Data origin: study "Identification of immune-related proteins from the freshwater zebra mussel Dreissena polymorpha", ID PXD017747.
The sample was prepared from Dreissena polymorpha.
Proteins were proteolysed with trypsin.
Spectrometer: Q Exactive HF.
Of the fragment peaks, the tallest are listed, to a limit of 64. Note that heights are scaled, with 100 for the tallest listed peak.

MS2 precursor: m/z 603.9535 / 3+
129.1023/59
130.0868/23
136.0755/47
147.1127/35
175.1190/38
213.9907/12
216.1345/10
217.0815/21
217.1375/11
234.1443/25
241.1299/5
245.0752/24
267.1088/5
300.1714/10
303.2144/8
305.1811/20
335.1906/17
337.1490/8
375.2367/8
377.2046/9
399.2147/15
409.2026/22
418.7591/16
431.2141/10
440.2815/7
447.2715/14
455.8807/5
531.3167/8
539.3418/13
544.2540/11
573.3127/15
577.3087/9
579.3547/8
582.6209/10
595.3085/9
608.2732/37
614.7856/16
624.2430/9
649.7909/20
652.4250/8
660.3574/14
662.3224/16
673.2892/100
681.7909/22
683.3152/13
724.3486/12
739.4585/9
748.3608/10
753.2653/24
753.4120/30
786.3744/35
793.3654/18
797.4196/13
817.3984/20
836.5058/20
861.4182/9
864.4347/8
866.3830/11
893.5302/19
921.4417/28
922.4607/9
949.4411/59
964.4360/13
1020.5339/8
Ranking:
1) TREGNDLYHEM(+15.99)ITSK (99%)
Modified residues: oxidation on M11
Matched intensity: 52%
Observed mass: 1808.839 Da
Fragment matches: b6 at 673.2892, b8 at 949.4411, y1-H2O at 129.1023, Y immonium at 136.0755, b10++ at 608.2732, b7 at 786.3744, y1 at 147.1127, a8 at 921.4417, y2 at 234.1443, y1-NH3 at 130.0868, b11++ at 681.7909, y3 at 335.1906, y6-CH4SO at 660.3574, y7-CH4SO at 797.4196, y6 at 724.3486, p-CH4SO+++ at 582.6209, y7++ at 431.2141, y2-H2O at 216.1345, y5 at 595.3085, y7 at 861.4182, y5-H2O at 577.3087, b6++ at 337.1490, y5-CH4SO at 531.3167, b2-NH3 at 241.1299, int HE at 267.1088